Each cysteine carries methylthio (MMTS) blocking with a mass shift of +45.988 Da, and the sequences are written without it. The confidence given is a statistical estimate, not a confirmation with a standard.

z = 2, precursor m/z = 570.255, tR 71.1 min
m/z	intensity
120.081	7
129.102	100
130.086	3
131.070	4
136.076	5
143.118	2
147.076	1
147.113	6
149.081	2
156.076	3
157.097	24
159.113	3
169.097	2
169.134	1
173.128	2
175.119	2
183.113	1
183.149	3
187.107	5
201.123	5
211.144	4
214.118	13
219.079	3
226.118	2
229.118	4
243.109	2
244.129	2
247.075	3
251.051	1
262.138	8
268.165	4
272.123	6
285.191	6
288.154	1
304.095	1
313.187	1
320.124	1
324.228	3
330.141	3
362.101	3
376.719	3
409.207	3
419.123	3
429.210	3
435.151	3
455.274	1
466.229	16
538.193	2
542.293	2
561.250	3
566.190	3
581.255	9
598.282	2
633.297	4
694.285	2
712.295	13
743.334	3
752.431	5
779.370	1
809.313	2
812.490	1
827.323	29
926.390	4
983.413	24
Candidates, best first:
- GVGVDMDGFDK (confidence 0.99)
Molecular formula: C48H74N12O18S
Calculated monoisotopic mass: 1138.4965 Da
Intensity explained: 75%
Backbone bonds with an ion: 9 of 10
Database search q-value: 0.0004
Observed mass: 1138.495 Da
Stretches of unproven order: G1-V2
Assignments: 120.08 = imm. F | 129.10 = a2 | 130.09 = y1-NH3 | 147.11 = y1 | 157.10 = b2 | 214.12 = b3 | 219.08 = int. DM-CO | 244.13 = y2-H2O | 247.08 = int. DM | 262.14 = y2 | 272.12 = int. GVD | 285.19 = a4 | 304.10 = int. MDG | 313.19 = b4 | 320.12 = int. DGF | 362.10 = int. DMD | 409.21 = y3 | 419.12 = int. DMDG | 435.15 = int. DGFD | 466.23 = y4 | 561.25 = precursor-H2O²⁺ | 581.26 = y5 | 694.29 = y6-H2O | 712.30 = y6 | 809.31 = y7-H2O | 827.32 = y7 | 926.39 = y8 | 983.41 = y9

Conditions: Source organism: Marchantia polymorpha. The proteins were cleaved with trypsin. Instrument: Orbitrap Exploris 480 (fragmentation by HCD).